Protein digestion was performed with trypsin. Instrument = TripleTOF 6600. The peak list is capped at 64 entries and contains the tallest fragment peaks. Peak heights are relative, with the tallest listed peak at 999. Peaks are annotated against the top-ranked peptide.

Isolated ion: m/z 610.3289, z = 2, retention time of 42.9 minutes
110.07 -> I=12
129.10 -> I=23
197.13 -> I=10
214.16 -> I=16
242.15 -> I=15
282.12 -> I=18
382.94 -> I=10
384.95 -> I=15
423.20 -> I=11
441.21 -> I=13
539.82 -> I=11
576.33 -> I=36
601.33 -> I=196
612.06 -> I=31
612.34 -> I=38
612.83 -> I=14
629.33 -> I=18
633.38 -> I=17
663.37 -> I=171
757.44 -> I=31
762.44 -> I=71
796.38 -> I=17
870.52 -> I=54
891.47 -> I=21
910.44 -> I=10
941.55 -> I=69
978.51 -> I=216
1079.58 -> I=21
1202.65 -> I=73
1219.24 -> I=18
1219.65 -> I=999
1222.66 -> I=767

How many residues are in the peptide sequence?
11 residues.

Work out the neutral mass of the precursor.
Multiplying (m/z − 1.00728) by 2 gives a neutral mass of 1218.643 Da.

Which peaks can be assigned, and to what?
576.33 -> y5, 663.37 -> y6, 762.44 -> y7, 891.47 -> y8, 978.51 -> y9, 242.15 -> b2, 129.10 -> y1-H2O, 214.16 -> a2, 601.33 -> parent-H2O^2, 1219.65 -> parent

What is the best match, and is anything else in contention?
- QLSEVSSTIQK, probability 99%

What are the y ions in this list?
y5, y6, y7, y8 and y9.

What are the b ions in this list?
b2.